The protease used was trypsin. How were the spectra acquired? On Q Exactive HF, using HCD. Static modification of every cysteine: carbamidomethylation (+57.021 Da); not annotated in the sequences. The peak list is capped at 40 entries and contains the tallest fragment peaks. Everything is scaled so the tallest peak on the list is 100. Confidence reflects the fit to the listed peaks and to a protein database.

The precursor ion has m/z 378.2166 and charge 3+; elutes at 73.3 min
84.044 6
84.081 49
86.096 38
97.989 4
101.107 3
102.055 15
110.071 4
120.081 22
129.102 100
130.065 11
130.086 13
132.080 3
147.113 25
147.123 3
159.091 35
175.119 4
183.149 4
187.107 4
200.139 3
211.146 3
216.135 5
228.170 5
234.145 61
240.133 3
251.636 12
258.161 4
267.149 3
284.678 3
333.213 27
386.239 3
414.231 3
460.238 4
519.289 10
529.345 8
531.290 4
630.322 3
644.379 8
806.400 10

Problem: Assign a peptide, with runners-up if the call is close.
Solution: VKVGTEWVSK
Match confidence: almost certain, 99%

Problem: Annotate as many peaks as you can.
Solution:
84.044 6 imm(E-18)
84.081 49 imm(K-17)
86.096 38 ?
97.989 4 ?
101.107 3 imm(K)
102.055 15 imm(E)
110.071 4 ?
120.081 22 ?
129.102 100 y1-18
130.065 11 ?
130.086 13 y1-17
132.080 3 ?
147.113 25 y1
147.123 3 ?
159.091 35 imm(W)
175.119 4 ?
183.149 4 ?
187.107 4 ?
200.139 3 ?
211.146 3 b2-17
216.135 5 y2-18
228.170 5 b2
234.145 61 y2
240.133 3 ?
251.636 12 y4-17^2
258.161 4 ?
267.149 3 ?
284.678 3 ?
333.213 27 y3
386.239 3 int(KVGT)
414.231 3 ?
460.238 4 ?
519.289 10 y4
529.345 8 ?
531.290 4 ?
630.322 3 y5-18
644.379 8 ?
806.400 10 y7

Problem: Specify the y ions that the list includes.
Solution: y1, y2, y3, y4 and y7.

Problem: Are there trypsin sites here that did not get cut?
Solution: The missed-cleavage count is 1, with no cut after K2.

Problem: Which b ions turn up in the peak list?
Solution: b2.